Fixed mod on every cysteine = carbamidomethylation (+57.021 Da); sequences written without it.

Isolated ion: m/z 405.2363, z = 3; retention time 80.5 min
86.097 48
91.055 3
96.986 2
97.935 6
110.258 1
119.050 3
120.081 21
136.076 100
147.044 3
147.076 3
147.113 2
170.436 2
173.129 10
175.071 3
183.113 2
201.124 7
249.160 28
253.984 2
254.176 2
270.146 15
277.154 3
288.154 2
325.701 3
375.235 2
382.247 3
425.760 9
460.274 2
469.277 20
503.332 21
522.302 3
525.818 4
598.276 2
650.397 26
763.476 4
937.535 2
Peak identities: y1 +K (147.11), y4 +SLR (503.33), y5 +F (650.40), y5++ (325.70), y6 +L (763.48), y6++ (382.25), y7++ +S (425.76), y8 +S (937.54), y8++ (469.28), y9++ +L (525.82), b2 +YL (277.15), y8-H2O++ (460.27), a2 (249.16), internal-SS-CO (147.08), internal-LS-CO (173.13), internal-SS (175.07), internal-LS-H2O (183.11), internal-LS (201.12), internal-LSS-H2O (270.15), internal-LSS (288.15), imm L/I (86.10), imm F (120.08), imm Y (136.08)
Top hit: YLSSLFSLRK
Probability correct: 99%
Elemental formula: C57H92N14O15; Calculated monoisotopic mass: 1212.6867 Da; Share of listed intensity explained: 92%; Taxon: Nematostella vectensis; Precursor neutral mass: 1212.687 Da; Order taken from the database: S7-R9

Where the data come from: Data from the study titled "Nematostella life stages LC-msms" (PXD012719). Taxon: Nematostella vectensis. The protease here was trypsin. Acquisition details: instrument Q Exactive, fragmentation HCD.